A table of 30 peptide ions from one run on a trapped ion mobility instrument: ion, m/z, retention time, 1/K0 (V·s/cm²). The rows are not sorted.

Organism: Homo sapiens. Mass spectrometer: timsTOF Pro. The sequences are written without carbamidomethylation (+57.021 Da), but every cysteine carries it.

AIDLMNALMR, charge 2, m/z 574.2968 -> 1/K0 0.884, RT 77.4 min
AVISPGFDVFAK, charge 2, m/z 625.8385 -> 1/K0 0.941, RT 71.3 min
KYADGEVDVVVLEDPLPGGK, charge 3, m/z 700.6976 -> 1/K0 0.973, RT 69.5 min
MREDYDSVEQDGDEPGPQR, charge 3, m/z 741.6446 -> 1/K0 0.866, RT 34.1 min
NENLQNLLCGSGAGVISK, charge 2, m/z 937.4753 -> 1/K0 1.136, RT 68.9 min
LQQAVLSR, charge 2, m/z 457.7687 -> 1/K0 0.817, RT 27.1 min
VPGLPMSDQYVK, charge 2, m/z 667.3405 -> 1/K0 1.001, RT 55.8 min
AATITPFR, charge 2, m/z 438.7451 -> 1/K0 0.785, RT 38.5 min
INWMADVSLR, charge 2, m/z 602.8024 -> 1/K0 0.912, RT 70.1 min
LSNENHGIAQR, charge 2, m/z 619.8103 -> 1/K0 0.935, RT 13.6 min
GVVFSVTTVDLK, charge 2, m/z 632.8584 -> 1/K0 0.975, RT 68.4 min
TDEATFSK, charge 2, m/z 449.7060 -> 1/K0 0.795, RT 17.8 min
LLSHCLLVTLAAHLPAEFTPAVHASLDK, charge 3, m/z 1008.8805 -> 1/K0 1.098, RT 90.5 min
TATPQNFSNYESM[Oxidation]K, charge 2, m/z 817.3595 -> 1/K0 1.030, RT 35.6 min
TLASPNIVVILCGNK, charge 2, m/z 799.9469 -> 1/K0 1.085, RT 77.9 min
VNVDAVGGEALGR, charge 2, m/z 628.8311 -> 1/K0 0.953, RT 45.1 min
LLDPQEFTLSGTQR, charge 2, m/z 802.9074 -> 1/K0 1.046, RT 66.0 min
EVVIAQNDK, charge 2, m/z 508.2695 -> 1/K0 0.847, RT 22.3 min
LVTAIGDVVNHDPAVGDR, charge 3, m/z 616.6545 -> 1/K0 0.836, RT 55.8 min
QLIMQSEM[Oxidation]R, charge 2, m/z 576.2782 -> 1/K0 0.892, RT 30.2 min
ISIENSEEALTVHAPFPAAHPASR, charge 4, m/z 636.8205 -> 1/K0 0.955, RT 61.3 min
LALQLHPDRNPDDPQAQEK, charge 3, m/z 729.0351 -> 1/K0 0.915, RT 38.2 min
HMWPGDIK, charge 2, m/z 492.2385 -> 1/K0 0.875, RT 35.5 min
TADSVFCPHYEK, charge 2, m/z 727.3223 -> 1/K0 0.981, RT 35.0 min
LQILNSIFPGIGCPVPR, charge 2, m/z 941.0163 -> 1/K0 1.129, RT 95.1 min
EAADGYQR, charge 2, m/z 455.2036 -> 1/K0 0.773, RT 6.8 min
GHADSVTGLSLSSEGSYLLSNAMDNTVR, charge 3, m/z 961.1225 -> 1/K0 1.006, RT 84.5 min
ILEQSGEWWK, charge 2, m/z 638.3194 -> 1/K0 0.942, RT 58.0 min
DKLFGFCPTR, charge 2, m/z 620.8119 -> 1/K0 0.942, RT 36.3 min
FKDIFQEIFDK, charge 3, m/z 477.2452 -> 1/K0 0.784, RT 81.8 min